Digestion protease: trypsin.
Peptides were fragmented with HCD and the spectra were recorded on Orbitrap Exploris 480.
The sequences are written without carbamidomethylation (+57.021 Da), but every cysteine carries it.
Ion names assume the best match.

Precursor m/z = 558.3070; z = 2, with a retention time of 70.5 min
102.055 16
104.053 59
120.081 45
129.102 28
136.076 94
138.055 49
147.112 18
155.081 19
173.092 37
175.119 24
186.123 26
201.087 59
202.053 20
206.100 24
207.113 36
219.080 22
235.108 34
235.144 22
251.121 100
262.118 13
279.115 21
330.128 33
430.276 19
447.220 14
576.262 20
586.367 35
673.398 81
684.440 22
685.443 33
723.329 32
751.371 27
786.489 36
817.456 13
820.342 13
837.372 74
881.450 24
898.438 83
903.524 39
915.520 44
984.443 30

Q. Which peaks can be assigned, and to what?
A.
  102.055 imm E
  173.092 a2
  175.119 y1
  201.087 b2
  330.128 b3
  430.276 y4
  586.367 y6
  673.398 y7
  786.489 y8
  915.520 y9

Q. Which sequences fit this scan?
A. AEELSGVLAAR (confidence 99%)
Likely co-fragmented peptide: MFNFEDANK, charge 2, m/z 558.24; its peaks: y1 147.112, b2 279.115, y4 447.220, y5 576.262, y6 723.329, y7 837.372, y8 984.443